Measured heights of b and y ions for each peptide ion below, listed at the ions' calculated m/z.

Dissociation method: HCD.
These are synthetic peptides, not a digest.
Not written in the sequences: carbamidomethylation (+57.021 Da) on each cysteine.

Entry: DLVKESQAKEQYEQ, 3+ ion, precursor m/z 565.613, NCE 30
147.076 ... 999 y1
229.118 ... 370 b2
628.828 ... 200 b11 2+
871.452 ... 120 b8
328.187 ... 110 b3
710.359 ... 110 b12 2+
774.881 ... 110 b13 2+
585.324 ... 70 b5
672.356 ... 70 b6
800.415 ... 60 b7
276.119 ... 50 y2
564.798 ... 50 b10 2+
733.860 ... 40 y12 2+
895.416 ... 30 y7
999.547 ... 30 b9
439.182 ... 20 y3
456.282 ... 20 b4
1128.589 ... 20 b10

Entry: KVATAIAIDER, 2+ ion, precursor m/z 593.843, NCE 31
959.516 ... 999 y9
304.162 ... 669 y2
888.479 ... 350 y8
1058.584 ... 330 y10
603.310 ... 260 y5
716.394 ... 260 y6
787.431 ... 220 y7
883.525 ... 190 b9
228.171 ... 130 b2
299.208 ... 120 b3
175.119 ... 80 y1
532.273 ... 70 y4
584.377 ... 70 b6
471.293 ... 60 b5
400.255 ... 50 b4
655.414 ... 50 b7
768.498 ... 30 b8
419.188 ... 20 y3

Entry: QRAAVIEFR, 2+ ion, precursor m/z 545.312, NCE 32
322.187 ... 999 y2
768.436 ... 821 b7
175.119 ... 547 y1
805.457 ... 370 y7
639.394 ... 178 b6
526.310 ... 150 b5
734.420 ... 150 y6
564.314 ... 137 y4
663.382 ... 123 y5
915.505 ... 110 b8
285.167 ... 96 b2
451.230 ... 55 y3
481.283 ... 55 y8 2+
427.241 ... 27 b4